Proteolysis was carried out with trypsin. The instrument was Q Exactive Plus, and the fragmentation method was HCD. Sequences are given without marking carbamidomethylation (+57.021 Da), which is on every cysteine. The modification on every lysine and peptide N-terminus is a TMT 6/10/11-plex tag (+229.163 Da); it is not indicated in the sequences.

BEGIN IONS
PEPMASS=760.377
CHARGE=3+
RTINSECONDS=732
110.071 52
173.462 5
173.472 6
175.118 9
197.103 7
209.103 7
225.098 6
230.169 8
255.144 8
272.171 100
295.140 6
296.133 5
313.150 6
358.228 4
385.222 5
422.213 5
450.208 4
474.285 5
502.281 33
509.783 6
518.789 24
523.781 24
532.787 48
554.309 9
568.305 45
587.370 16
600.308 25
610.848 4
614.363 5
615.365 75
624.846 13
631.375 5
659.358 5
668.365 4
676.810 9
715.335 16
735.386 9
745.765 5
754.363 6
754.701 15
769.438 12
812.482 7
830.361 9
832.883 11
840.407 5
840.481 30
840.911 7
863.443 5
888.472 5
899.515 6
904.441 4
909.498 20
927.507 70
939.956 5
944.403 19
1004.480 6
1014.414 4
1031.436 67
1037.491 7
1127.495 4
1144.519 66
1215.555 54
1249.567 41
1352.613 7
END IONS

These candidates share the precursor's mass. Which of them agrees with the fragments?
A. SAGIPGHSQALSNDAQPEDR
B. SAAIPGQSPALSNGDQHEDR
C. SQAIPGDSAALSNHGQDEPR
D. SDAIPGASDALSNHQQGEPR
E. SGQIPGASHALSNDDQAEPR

Answer: E
Ion matches (b and y): 11 for A, 1 for B, 4 for C, 4 for D and 25 for E.

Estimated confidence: confident, 99%
Assignments: y2 (272.171) | b4 (615.365) | b8 (927.507) | y9 (1031.436) | y10 (1144.519) | y11 (1215.555) | imm. H (110.071) | b9²⁺ (532.787) | b10²⁺ (568.305) | b3 (502.281) | b7 (840.481) | y5 (600.308) | b9-H2O²⁺ (523.781) | b8-H2O (909.498) | y8 (944.403) | a4 (587.370) | y6 (715.335) | precursor-NH3³⁺ (754.701) | b11²⁺ (624.846) | b6 (769.438) | y16²⁺ (832.883) | y12²⁺ (676.810) | y1 (175.118) | y7 (830.361) | intact tag (230.169) | y2-NH3 (255.144) | a7 (812.482) | int. HA (209.103) | b15²⁺ iso1 (840.911) | y12 (1352.613) | int. SH-CO (197.103) | int. SH (225.098) | b18²⁺ (1004.480) | int. PGAS (313.150) | a8 (899.515) | b15²⁺ (840.407) | int. ASH (296.133) | a3 (474.285) | b17²⁺ (939.956) | b12-H2O²⁺ (659.358) | y10-NH3 (1127.495) | b16²⁺ (904.441) | b12²⁺ (668.365) | y9-NH3 (1014.414) | int. PGASH (450.208)